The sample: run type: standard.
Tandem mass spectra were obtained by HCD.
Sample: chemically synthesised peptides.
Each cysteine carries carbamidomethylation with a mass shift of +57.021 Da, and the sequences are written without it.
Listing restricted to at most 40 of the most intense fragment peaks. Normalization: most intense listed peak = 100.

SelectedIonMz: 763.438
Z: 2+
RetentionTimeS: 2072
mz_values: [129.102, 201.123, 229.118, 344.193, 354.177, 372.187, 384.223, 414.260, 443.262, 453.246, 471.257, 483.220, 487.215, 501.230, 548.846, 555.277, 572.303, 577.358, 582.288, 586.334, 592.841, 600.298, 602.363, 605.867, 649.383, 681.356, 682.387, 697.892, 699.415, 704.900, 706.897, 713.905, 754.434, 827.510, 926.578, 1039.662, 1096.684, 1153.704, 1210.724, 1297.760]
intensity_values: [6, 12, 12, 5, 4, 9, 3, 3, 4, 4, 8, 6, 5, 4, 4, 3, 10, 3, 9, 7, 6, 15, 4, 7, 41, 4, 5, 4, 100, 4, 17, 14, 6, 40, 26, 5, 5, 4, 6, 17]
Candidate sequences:
- VESGGGLVKPGGSLRL: confident
Modified residues: none; Molecular formula: C66H116N20O21; Theoretical neutral mass: 1524.8624 Da; Explained intensity: 81%; Cleavages seen: 11 of 15
What each peak is: {"a2": 201.123, "b2": 229.118, "y8^2": 414.260, "b6": 487.215, "y11^2": 548.846, "a7": 572.303, "y12^2": 577.358, "b7-H2O": 582.288, "b7": 600.298, "y6": 602.363, "y13^2": 605.867, "y14^2": 649.383, "b8-H2O": 681.356, "y7-NH3": 682.387, "b15^2": 697.892, "y7": 699.415, "y15-H2O^2": 704.900, "y15^2": 713.905, "precursor-H2O^2": 754.434, "y8": 827.510, "y9": 926.578, "y10": 1039.662, "y11": 1096.684, "y12": 1153.704, "y13": 1210.724, "y14": 1297.760}